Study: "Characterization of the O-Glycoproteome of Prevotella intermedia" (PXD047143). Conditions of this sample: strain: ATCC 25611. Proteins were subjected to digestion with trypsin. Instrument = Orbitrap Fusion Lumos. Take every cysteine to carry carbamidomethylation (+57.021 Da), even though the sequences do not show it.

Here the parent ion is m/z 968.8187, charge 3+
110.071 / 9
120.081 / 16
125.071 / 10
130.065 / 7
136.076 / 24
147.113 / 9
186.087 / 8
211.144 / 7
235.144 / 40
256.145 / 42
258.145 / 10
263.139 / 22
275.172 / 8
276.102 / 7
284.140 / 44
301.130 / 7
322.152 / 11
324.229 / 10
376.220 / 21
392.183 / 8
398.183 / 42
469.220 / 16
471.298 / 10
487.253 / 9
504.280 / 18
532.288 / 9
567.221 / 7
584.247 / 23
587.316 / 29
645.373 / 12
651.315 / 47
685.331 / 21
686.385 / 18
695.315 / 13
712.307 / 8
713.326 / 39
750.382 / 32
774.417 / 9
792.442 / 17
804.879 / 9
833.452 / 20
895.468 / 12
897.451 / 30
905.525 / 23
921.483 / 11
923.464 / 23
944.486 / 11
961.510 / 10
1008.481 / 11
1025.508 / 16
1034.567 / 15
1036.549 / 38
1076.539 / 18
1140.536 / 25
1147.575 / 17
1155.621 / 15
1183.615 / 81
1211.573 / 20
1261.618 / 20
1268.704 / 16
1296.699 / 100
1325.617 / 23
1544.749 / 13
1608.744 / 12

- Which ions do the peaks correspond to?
  immonium H at 110.071; immonium F at 120.081; immonium Y at 136.076; y1+ at 147.113; internal NA at 186.087; internal PI at 211.144; a2+ at 235.144; internal PW-CO at 256.145; y2-NH3+ at 258.145; b2+ at 263.139; y2+ at 275.172; internal M[Oxidation]Q at 276.102; internal PW at 284.140; internal WN at 301.130; internal PSH at 322.152; internal PIL at 324.229; y3+ at 376.220; b3+ at 392.183; internal PWN at 398.183; internal PWNA at 469.220; internal PILF at 471.298; y4-NH3+ at 487.253; y4+ at 504.280; internal PSHPI at 532.288; internal PWNAD at 584.247; y5-CH4SO+ at 587.316; internal PSHPIL at 645.373; y5+ at 651.315; a6+ at 685.331; y6-CH4SO+ at 686.385; b6-H2O+ at 695.315; internal PWNADQ at 712.307; b6+ at 713.326; y6+ at 750.382; y13++ at 804.879; y7-CH4SO+ at 833.452; a8+ at 895.468; y7+ at 897.451; b8+ at 923.464; y8-CH4SO+ at 961.510; y8-NH3+ at 1008.481; y8+ at 1025.508; b9+ at 1036.549; y9-CH4SO+ at 1076.539; y9+ at 1140.536; y10-CH4SO+ at 1147.575; a10+ at 1155.621; b10+ at 1183.615; y10+ at 1211.573; y11-CH4SO+ at 1261.618; a11+ at 1268.704; b11+ at 1296.699; y11+ at 1325.617; y13-CH4SO+ at 1544.749; y13+ at 1608.744

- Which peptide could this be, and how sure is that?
  YVEPSHPILFLPWNADQFVM[Oxidation]QTQK (firm)